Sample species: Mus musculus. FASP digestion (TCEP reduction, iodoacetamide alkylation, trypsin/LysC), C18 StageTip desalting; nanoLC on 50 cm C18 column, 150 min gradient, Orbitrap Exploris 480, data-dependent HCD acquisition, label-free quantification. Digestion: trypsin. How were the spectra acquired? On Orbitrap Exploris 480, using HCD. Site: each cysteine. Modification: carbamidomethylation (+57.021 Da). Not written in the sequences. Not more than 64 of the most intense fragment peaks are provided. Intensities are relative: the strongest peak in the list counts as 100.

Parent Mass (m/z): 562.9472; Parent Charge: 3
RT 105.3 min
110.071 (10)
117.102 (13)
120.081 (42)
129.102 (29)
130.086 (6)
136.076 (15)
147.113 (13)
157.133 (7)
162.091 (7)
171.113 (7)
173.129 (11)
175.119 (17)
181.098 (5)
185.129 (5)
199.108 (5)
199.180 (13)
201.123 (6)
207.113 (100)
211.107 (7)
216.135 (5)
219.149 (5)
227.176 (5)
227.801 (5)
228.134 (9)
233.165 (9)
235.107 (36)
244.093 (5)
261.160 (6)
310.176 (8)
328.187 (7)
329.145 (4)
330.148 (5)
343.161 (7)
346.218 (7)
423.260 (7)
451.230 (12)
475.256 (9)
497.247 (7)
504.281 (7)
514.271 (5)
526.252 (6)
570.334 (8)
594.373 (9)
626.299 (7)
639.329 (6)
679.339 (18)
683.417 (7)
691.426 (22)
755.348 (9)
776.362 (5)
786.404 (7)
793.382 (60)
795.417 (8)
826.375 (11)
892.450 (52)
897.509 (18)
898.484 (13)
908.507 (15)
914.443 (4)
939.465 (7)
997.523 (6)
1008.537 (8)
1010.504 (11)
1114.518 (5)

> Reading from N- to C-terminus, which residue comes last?
Arginine (R).

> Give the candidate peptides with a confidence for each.
#1 SFPTMLALAEEGQHR (prob. 0.99)

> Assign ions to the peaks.
imm H (110.071), imm F (120.081), y1 (175.119), a2 (207.113), b2 (235.107), internal PTM (330.148), y9-NH3(2+) (497.247), internal PTMLA (514.271), y5 (626.299), y6 (755.348), y7 (826.375), y8 (939.465), y9 (1010.504)

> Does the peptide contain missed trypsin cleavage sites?
None.

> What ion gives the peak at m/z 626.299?
m/z 626.299, ion y5, the last 5 residues (EGQHR), charge 1+.

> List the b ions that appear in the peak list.
b2.